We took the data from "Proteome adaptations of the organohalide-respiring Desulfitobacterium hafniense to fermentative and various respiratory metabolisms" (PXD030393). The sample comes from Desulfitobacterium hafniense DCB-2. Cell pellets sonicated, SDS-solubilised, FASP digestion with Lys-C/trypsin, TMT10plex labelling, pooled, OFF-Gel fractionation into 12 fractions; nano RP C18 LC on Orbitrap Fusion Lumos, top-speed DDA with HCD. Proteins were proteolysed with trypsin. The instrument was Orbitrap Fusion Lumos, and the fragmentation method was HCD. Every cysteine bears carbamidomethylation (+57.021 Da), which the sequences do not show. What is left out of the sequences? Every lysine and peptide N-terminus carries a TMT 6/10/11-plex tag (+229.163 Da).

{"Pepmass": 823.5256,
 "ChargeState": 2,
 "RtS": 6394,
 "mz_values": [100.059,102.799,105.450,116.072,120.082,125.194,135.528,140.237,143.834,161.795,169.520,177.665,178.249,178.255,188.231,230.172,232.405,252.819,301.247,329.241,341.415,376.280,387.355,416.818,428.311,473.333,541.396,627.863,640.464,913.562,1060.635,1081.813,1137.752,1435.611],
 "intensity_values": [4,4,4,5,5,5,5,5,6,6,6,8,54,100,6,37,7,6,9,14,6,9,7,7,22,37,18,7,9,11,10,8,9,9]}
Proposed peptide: VVLVSGEFIPK
Probability: 99%
Alternative assignments: none in contention
Modified residues: only the fixed ones; Matched intensity: 39%; Bond coverage: 8 of 10; Species: Desulfitobacterium hafniense; Observed mass: 1645.037 Da
Ion assignments:
120.082 F immonium
230.172 whole tag
301.247 a1
329.241 b1
376.280 y1
428.311 b2
473.333 y2
541.396 b3
640.464 b4
913.562 b7
1060.635 b8